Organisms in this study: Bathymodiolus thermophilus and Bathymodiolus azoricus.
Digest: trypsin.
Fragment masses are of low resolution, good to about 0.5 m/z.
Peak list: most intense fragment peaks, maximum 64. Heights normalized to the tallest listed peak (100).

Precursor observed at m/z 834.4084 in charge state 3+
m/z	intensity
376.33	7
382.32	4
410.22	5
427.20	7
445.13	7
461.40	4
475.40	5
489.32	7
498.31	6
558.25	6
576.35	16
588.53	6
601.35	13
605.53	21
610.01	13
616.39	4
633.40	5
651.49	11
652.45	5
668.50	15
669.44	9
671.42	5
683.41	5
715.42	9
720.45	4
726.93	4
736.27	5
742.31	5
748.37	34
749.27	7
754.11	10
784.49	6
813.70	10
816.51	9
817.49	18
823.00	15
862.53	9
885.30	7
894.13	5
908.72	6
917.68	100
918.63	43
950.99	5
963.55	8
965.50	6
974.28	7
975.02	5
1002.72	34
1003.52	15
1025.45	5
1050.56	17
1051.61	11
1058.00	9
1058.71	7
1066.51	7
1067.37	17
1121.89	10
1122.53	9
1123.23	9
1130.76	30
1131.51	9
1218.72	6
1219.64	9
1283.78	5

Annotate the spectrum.
y5+ (601.35) | y6+ (715.42) | y7+ (862.53) | y8+ (963.55) | y9+ (1050.56) | y11+ (1218.72) | y11++ (610.01) | y12++ (683.41) | y17++ (917.68) | y18++ (974.28) | y19++ (1002.72) | y20++ (1066.51) | y21++ (1130.76) | y21+++ (754.11) | b4+ (498.31) | b6+ (668.50) | b12+ (1283.78) | b17++ (894.13) | b18++ (950.99) | b6-NH3+ (651.49) | b12-H2O++ (633.40) | y21-H2O+++ or b7-NH3+ (748.37) | b6-NH3+ M+1 (652.45) | y9+ M+1 (1051.61)

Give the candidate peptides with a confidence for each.
LQQQGIPAKGDM(ox)PASTFNPEAER (confidence 0.99)

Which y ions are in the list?
y5, y6, y7, y8, y9, y11, y12, y17, y18, y19, y20 and y21.

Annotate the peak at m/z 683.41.
The ion at m/z 683.41 is y12++, corresponding to the last 12 residues (MPASTFNPEAER), charge 2+.

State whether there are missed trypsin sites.
Missed cleavages: 1; C-terminal to K9.